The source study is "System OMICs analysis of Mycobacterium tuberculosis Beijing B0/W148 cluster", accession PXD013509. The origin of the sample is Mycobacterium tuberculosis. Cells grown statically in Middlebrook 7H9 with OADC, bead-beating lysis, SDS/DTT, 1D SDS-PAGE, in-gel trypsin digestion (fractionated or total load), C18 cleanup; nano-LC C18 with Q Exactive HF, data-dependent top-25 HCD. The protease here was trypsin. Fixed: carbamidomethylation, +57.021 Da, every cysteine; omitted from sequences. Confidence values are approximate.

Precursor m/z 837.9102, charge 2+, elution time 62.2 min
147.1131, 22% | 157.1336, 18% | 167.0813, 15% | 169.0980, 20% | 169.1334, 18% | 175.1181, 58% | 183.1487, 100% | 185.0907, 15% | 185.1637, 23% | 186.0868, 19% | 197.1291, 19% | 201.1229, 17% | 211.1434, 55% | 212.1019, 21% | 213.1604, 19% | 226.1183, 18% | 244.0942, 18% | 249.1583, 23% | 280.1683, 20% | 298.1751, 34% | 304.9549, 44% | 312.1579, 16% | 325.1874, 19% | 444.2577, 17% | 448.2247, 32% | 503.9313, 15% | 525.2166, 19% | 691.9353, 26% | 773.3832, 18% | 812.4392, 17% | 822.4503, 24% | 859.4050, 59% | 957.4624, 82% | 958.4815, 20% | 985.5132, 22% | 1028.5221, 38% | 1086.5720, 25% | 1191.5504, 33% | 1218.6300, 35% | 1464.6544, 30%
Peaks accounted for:
175.1181	y1 +R
448.2247	y3 +WS
773.3832	y6 +PLD
957.4624	y8 +PS
1028.5221	y9 +A
1191.5504	y10 +Y
1464.6544	y13 +SGE
211.1434	b2 +PL
298.1751	b3 +S
280.1683	b3-H2O
183.1487	a2
167.0813	PS-H2O internal
185.0907	PS internal
201.1229	LS internal
Ranking:
1) PLSGEYAPSPLDWSR - almost certain
Theoretical neutral mass: 1673.8049 Da; Intensity explained: 48%; Cleavages seen: 8 of 14; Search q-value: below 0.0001; Protein: F420H(2)-dependent quinone reductase Rv1558 (Rv1558, P9WP11); Protein positions: 2-16; Taxon: Mycobacterium tuberculosis; Neutral mass: 1673.806 Da; Residues the ladder does not order: P1-L2, G4-E5, P8-S9, P10-D12, W13-S14